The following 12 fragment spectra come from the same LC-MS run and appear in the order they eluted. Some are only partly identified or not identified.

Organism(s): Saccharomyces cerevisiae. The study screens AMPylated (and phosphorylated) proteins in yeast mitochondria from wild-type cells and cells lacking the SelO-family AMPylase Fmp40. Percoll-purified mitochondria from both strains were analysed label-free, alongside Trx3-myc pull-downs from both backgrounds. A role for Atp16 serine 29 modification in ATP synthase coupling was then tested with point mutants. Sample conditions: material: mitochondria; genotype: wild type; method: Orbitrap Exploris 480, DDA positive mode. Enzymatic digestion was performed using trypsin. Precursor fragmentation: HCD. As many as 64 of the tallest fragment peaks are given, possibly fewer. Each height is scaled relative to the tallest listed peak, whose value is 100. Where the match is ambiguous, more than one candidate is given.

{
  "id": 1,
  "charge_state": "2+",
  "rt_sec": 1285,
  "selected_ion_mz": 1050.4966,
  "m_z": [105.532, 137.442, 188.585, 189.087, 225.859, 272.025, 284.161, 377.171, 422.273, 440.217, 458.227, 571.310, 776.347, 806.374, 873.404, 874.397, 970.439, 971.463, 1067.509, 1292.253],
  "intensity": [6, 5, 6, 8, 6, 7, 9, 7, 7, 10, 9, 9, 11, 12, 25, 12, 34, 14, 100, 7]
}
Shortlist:
1. STISSIDNSQPPPPSNTN[Deamidated]DK [leaning, 65%]
2. STISSIDNSQPPPPSN[Deamidated]TNDK [doubtful, 20%]
The peaks do not settle the modification site.
From protein: Mitochondrial inner membrane i-AAA protease supercomplex subunit YME1 (YME1, P32795); Neutral mass: 2098.979 Da
Fragment annotation for the leading candidate:
ion	m/z
y10	1067.509
y9	970.439
y8	873.404
y7	776.347
b5-H2O	458.227
b6-H2O	571.310
b3-H2O	284.161
b2	189.087
y3	377.171

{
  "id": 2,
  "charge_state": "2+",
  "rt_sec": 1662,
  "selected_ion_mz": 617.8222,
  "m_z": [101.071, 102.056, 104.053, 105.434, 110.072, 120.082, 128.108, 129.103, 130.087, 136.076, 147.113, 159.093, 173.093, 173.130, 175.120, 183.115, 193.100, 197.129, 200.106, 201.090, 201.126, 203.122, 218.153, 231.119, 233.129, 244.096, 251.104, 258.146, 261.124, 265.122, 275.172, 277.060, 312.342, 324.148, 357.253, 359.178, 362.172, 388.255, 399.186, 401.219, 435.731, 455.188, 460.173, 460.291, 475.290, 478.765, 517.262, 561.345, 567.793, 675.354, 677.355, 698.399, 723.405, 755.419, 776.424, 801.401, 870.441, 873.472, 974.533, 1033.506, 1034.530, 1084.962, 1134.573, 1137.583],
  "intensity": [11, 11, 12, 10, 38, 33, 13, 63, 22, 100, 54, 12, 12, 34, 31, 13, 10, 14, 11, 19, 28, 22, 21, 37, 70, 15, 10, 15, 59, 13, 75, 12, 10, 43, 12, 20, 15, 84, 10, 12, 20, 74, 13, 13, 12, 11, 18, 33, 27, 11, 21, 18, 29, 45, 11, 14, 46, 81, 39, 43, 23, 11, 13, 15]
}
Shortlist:
1. PYTPVSDLSQK [confident, 99%]
Elemental formula: C55H87N13O19; From protein: NADH-cytochrome b5 reductase 2 (MCR1, P36060); Neutral mass: 1233.630 Da
Fragment annotation:
ion	m/z
imm. Y	136.076
y8	873.472
y2	275.172
a2	233.129
y1-H2O	129.103
b2	261.124
y1	147.113
y9	974.533
y1-NH3	130.087
y6	677.355
y10	1137.583
y2-NH3	258.146
b3	362.172
y4	475.290
y9-H2O++	478.765
y7	776.424
imm. Q	101.071
int(PVSD)	399.186

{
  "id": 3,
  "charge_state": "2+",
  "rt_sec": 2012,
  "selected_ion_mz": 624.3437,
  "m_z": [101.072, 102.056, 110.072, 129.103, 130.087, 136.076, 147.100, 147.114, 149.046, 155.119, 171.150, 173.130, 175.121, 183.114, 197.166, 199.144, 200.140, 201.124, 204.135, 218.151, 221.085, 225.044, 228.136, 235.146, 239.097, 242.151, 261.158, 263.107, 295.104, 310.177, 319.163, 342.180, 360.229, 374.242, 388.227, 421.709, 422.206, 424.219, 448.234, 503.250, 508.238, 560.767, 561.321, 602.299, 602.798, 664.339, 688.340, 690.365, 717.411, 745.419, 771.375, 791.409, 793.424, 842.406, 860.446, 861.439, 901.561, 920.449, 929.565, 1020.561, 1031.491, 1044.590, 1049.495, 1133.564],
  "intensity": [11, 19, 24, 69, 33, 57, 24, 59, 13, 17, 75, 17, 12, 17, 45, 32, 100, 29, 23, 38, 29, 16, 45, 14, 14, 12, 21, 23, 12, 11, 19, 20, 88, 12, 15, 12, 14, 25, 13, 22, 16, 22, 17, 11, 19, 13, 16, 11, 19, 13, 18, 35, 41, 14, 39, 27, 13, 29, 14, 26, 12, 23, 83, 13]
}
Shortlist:
1. NINIGQAYVQK [confident, 98%]
Elemental formula: C55H90N16O17; From protein: Aminomethyltransferase, mitochondrial (GCV1, P48015); Neutral mass: 1246.673 Da
Fragment annotation:
ion	m/z
a2	200.140
y1-H2O	129.103
y1	147.114
imm. Y	136.076
b2	228.136
y7	793.424
y1-NH3	130.087
y9	1020.561
b3	342.180
y3	374.242
imm. Q	101.072

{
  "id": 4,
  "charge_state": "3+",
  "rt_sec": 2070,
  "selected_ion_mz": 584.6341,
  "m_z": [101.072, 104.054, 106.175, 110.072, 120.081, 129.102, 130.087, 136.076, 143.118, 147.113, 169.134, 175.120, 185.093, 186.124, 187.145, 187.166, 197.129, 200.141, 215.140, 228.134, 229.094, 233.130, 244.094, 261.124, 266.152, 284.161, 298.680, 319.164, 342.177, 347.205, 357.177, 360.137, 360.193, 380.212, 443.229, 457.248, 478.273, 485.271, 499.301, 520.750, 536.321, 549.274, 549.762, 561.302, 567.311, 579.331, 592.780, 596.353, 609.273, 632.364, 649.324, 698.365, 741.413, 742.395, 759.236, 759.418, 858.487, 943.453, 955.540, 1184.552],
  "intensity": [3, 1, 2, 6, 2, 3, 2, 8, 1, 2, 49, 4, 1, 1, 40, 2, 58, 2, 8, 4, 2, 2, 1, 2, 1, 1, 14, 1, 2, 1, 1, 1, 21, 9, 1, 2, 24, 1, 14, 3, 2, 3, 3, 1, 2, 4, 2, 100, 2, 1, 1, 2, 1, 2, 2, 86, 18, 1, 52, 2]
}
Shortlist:
1. INNIISGPGGMHVDTAR [fairly confident, 90%]
Elemental formula: C73H122N24O24S; From protein: Mitochondrial import inner membrane translocase subunit TIM23 (TIM23, P32897); Neutral mass: 1750.880 Da
Fragment annotation:
ion	m/z
imm. H	110.072
b2	228.134
y1	175.120
y10++	520.750
y12++	592.780
a2	200.141
y6	698.365
b3	342.177
y12	1184.552
y13++	649.324
imm. M	104.054
y3	347.205
y5	561.302
y9	943.453

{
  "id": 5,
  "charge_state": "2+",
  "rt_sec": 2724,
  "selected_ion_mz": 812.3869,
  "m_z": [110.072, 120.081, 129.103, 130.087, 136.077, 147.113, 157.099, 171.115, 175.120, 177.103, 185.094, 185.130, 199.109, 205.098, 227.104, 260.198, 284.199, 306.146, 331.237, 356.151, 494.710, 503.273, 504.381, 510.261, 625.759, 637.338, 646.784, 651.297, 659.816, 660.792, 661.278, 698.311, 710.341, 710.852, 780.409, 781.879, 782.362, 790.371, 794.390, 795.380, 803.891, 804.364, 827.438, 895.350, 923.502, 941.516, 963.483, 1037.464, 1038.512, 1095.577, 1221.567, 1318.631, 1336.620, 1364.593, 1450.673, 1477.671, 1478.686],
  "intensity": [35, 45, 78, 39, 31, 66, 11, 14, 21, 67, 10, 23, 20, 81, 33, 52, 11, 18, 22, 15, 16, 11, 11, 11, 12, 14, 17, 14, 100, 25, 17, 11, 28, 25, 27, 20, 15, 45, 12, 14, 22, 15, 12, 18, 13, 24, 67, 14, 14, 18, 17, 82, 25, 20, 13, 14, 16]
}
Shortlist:
1. GFTPEEPDGLNNALK plus a sodium ion in place of a proton (+21.982 Da), site not determined [fairly confident, 90%]
From protein: Malate dehydrogenase, mitochondrial (MDH1, P17505); Neutral mass: 1622.759 Da
Fragment annotation:
ion	m/z
y12++	659.816
y12	1318.631
b2	205.098
y1-H2O	129.103
y9	963.483
a2	177.103
y1	147.113
y2	260.198
imm. F	120.081
y1-NH3	130.087
int(PE)	227.104
y13++	710.341
int(AL)	185.130
y3	331.237
b13	1364.593
int(TP)	199.109
b8	895.350
b3	306.146
y11	1221.567
b6	661.278
b14 iso1	1478.686
y12-NH3++	651.297
b14	1477.671
int(GL)	171.115

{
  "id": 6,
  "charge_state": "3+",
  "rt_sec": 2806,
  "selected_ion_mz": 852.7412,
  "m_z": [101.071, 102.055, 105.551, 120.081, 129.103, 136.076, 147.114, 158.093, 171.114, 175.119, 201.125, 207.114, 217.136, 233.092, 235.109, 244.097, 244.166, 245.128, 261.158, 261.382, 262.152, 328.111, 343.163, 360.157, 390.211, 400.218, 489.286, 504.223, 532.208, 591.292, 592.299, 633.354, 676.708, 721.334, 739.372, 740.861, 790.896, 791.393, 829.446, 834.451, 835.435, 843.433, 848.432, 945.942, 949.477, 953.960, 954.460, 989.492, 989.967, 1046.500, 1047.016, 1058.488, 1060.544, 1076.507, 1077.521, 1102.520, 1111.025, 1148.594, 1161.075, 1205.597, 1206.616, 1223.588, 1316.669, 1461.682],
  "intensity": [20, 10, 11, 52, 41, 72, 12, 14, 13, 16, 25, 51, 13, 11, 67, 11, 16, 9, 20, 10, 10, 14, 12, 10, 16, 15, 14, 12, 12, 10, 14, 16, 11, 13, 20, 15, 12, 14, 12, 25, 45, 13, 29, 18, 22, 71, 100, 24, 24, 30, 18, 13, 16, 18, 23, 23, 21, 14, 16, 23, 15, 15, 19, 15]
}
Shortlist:
1. KVGDPFDESTFQGAQTSQMQLNK [fairly confident, 90%]
Elemental formula: C109H170N30O39S; From protein: Potassium-activated aldehyde dehydrogenase, mitochondrial (ALD4, P46367); Neutral mass: 2555.202 Da
Fragment annotation:
ion	m/z
imm. F	120.081
y1-H2O	129.103
y7	848.432
y11	1205.597
y9	1077.521
y8	949.477
imm. Q	101.071
y2	261.158
b10	1076.507
b14-H2O	1461.682
y13++	740.861
b4	400.218
y14++	791.393
y10	1148.594
b10-H2O	1058.488
y1	147.114
int(DPF)	360.157
imm. E	102.055

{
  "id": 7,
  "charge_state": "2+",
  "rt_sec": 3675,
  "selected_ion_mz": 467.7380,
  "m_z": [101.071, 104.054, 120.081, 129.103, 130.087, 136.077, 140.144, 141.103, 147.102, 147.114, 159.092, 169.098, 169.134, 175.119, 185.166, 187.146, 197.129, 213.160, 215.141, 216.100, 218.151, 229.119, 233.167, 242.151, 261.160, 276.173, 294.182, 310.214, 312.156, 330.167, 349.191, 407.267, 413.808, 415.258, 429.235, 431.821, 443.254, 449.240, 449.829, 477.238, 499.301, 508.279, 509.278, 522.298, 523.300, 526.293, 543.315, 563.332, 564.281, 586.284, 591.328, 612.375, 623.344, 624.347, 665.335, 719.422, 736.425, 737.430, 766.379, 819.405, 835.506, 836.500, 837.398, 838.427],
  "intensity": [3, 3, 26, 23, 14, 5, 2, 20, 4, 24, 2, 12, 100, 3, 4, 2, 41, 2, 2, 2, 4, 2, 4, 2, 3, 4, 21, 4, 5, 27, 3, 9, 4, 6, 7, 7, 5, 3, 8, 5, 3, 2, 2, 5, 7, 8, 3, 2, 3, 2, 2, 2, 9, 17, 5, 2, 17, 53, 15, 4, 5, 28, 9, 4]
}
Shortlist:
1. PATTSQMAK [confident, 99%]
Elemental formula: C38H67N11O14S; From protein: Cytochrome c1, heme protein, mitochondrial (CYT1, P07143); Neutral mass: 933.461 Da
Fragment annotation:
ion	m/z
y1	147.114
y1-H2O	129.103
a2	141.103
y7	766.379
y1-NH3	130.087
b2	169.098
y8	837.398
y6	665.335
y8-H2O	819.405
y2	218.151
y5	564.281
imm. M	104.054
y3	349.191
imm. Q	101.071
b6	586.284
a3	242.151

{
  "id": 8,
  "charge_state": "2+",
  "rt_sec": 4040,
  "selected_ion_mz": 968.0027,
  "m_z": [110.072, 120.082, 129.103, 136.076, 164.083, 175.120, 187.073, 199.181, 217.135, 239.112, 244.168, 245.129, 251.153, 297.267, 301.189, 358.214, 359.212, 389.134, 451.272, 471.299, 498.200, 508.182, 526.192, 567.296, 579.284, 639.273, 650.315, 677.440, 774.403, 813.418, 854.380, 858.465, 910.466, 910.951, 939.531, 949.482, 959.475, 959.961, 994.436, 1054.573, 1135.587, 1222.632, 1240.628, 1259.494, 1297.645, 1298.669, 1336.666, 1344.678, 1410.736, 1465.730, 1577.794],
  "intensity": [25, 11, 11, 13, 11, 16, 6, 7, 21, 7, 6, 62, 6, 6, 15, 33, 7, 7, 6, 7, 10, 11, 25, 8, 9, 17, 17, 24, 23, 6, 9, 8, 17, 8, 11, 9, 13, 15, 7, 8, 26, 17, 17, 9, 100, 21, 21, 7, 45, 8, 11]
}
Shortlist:
1. PFILQNSPQFIAYDGPK [confident, 99%]
Elemental formula: C92H135N21O25; From protein: Altered inheritance of mitochondria protein 9, mitochondrial (AIM9, P40053); Neutral mass: 1933.991 Da
Fragment annotation:
ion	m/z
b2	245.129
b3	358.214
y10	1135.587
a2	217.135
y12	1336.666
y11	1222.632
y8	910.466
y6	650.315
y3	301.189
p-NH3++	959.475
imm. Y	136.076
imm. F	120.082
y1-H2O	129.103
y14	1577.794
y5	579.284
y16-NH3++	910.951
b4	471.299
y2	244.168

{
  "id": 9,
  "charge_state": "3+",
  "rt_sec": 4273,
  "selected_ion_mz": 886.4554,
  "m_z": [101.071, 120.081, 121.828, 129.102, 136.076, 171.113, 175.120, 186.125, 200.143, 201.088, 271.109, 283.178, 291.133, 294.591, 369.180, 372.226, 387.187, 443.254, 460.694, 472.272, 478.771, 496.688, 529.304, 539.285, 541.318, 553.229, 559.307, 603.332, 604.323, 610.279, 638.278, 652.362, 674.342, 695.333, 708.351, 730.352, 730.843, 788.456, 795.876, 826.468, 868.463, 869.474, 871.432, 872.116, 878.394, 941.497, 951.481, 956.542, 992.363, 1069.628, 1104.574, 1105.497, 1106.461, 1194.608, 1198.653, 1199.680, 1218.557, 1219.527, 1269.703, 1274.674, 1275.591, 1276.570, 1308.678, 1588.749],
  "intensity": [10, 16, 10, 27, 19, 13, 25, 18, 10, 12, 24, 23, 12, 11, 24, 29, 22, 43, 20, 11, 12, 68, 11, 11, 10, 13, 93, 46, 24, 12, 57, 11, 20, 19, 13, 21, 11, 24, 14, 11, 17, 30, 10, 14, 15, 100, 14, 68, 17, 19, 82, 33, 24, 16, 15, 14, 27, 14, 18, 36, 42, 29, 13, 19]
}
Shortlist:
1. INPDDRIDILGLAELAPGKPVTMR + an iron(III) ion in place of three protons (+52.911 Da) (site open) [fairly confident, 90%]
From protein: Aconitate hydratase, mitochondrial (ACO1, P19414); Neutral mass: 2656.344 Da
Fragment annotation:
ion	m/z
y9	956.542
b8++	496.688
b11++	638.278
y5	603.332
y8++	443.254
b10	1218.557
y1	175.120
y7	788.456
int(PGK)	283.178
b13++	730.352
y10	1069.628
b14	1588.749
y12	1269.703
b8	992.363
y8-NH3	868.463
y11	1198.653
b16-NH3++	878.394
b9++	553.229
y9++	478.771

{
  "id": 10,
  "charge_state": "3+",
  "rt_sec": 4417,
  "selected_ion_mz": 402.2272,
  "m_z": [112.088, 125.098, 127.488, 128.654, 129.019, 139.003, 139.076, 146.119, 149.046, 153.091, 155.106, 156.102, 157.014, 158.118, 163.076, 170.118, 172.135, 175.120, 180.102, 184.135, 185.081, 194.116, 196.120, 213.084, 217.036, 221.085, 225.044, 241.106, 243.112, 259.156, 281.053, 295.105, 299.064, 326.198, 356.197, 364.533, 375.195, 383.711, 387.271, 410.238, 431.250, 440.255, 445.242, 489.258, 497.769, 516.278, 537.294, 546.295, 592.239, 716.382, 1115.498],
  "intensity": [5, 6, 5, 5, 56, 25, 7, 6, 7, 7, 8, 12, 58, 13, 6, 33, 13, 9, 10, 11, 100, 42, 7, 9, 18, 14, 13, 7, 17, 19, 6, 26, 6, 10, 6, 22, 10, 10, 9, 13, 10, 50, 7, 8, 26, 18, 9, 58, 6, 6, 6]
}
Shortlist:
1. IPDIDLIVIR plus a calcium ion in place of two protons (+37.947 Da), site not determined [fairly confident, 90%]
From protein: Isocitrate dehydrogenase [NAD] subunit 1, mitochondrial (IDH1, P28834); Neutral mass: 1203.660 Da
Fragment annotation:
ion	m/z
y9++	546.295
y7++	440.255
y8++	497.769
y9+++	364.533
y7-H2O++	431.250
y6++	383.711
y6-NH3++	375.195
y9-H2O++	537.294
y1	175.120
y3	387.271
y8-NH3++	489.258
b5	592.239
imm. R-NH3	112.088

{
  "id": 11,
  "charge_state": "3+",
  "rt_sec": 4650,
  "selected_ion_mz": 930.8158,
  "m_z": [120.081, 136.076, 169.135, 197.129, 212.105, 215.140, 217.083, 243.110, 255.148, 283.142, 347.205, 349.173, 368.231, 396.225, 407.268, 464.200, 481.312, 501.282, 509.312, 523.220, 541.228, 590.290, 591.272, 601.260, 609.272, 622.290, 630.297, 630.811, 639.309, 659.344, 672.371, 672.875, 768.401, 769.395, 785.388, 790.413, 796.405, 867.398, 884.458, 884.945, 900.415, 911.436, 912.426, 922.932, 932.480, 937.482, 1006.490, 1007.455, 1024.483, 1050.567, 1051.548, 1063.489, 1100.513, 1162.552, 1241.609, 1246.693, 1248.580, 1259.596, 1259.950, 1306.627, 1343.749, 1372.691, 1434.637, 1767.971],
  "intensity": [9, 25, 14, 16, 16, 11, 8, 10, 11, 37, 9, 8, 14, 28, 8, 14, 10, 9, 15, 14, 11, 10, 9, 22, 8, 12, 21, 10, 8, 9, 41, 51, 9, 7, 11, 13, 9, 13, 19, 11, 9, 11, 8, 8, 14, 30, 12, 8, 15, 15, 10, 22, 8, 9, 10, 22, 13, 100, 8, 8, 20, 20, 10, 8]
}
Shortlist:
1. FMTTQPQLNVTDAPPVLFTVQDTAR [fairly confident, 90%]
Elemental formula: C124H196N32O39S; From protein: Small ribosomal subunit protein mS47 (EHD3, P28817); Neutral mass: 2789.426 Da
Fragment annotation:
ion	m/z
y12++ iso1	672.875
y12++	672.371
y8	937.482
y11	1246.693
y12	1343.749
y9	1050.567
y7	790.413
y5	590.290
imm. F	120.081
y3	347.205
b5-H2O	591.272
b5	609.272

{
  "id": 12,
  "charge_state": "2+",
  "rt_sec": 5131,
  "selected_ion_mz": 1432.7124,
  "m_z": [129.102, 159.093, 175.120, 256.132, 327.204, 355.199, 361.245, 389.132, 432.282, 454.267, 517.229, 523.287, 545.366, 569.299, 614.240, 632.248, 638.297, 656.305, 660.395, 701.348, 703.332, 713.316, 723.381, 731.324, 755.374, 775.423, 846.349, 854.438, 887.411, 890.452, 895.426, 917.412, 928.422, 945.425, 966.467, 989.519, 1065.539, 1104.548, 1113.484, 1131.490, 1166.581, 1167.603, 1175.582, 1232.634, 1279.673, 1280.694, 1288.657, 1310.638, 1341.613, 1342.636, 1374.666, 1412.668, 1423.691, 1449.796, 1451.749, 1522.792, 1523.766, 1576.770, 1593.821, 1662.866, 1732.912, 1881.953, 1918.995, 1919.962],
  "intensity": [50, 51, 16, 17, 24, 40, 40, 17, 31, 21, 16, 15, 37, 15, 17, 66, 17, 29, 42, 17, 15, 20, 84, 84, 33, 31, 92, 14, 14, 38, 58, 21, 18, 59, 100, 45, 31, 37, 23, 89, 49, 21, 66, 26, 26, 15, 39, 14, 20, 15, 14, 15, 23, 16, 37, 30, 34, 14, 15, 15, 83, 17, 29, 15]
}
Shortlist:
1. DEGSKDVDVGEPIAYIADVDDDLATIK at M+1 [fairly confident, 90%]
Elemental formula: C123H195N29O49; From protein: Pyruvate dehydrogenase complex protein X component, mitochondrial (PDX1, P16451); Neutral mass: 2863.410 Da (M+1 peak)
Fragment annotation:
ion	m/z
b8	846.349
b11	1131.490
b7	731.324
y16	1732.912
b6	632.248
y11	1175.582
b9	945.425
y1-H2O	129.102
y9	989.519
y6	660.395
y3	361.245
y12	1288.657
y8	890.452
y5	545.366
y13	1451.749
y10	1104.548
y7	775.423
y4	432.282
y14	1522.792
y18	1918.995
p-NH3++	1423.691
b11-H2O	1113.484
b13	1341.613
b7-H2O	713.316
b4	389.132
b6-H2O	614.240
b5	517.229
b14	1412.668
a7	703.332
y26++	1374.666